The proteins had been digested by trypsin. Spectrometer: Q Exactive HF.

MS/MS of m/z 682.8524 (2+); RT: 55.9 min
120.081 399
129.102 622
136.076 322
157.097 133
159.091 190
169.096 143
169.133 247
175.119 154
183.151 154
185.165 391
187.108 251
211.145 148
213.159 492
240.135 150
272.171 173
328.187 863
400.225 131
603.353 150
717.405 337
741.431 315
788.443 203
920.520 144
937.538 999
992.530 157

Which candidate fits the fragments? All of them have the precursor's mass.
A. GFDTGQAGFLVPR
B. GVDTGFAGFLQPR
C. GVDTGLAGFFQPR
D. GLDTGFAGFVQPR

B, that is, GVDTGFAGFLQPR. Number of matched b and y ions: 2 for A, 7 for B, 5 for C and 3 for D.

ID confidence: 99%
Marked peaks: 120.081: F immonium | 129.102: a2 | 157.097: b2 | 175.119: y1 | 272.171: y2 | 400.225: y3 | 717.405: y6 | 788.443: y7 | 992.530: y9